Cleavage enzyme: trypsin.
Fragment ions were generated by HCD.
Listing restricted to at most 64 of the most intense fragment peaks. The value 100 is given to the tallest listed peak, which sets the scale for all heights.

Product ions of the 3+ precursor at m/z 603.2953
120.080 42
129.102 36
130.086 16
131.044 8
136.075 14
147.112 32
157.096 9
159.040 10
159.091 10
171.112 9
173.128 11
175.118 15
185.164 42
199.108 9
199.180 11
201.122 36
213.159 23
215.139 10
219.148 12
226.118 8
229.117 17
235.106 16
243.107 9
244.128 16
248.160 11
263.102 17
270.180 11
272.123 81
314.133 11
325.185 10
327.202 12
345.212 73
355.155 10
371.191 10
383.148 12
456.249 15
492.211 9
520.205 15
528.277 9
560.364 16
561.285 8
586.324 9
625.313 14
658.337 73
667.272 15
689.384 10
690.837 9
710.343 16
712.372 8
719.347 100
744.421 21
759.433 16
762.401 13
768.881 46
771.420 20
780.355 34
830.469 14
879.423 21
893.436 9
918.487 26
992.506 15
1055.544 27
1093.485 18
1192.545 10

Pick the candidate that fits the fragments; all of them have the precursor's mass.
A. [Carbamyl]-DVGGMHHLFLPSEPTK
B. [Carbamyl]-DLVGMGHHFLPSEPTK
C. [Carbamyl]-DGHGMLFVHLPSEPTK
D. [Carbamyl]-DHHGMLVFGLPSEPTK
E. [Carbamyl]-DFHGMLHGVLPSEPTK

B - [Carbamyl]-DLVGMGHHFLPSEPTK. Matching b and y ions: 8 for A, 16 for B, 7 for C, 7 for D and 7 for E.

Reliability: very high
Explained peaks: imm F = 120.08 | y1-H2O = 129.10 | y1-NH3 = 130.09 | a1 = 131.04 | y1 = 147.11 | VG internal = 157.10 | b1 = 159.04 | PT-CO internal = 171.11 | LV-CO internal = 185.16 | PT internal = 199.11 | LV internal = 213.16 | y4-NH3++ = 229.12 | a2 = 244.13 | y2 = 248.16 | LVG internal = 270.18 | b2 = 272.12 | PSE internal = 314.13 | y3-H2O = 327.20 | y3 = 345.21 | b3 = 371.19 | GMGH internal = 383.15 | y9++ = 528.28 | y5 = 561.29 | y11++ = 625.31 | y6 = 658.34 | y12++ = 690.84 | y13-H2O++ = 710.34 | y13++ = 719.35 | y14++ = 768.88 | y7 = 771.42 | y8 = 918.49 | y9 = 1055.54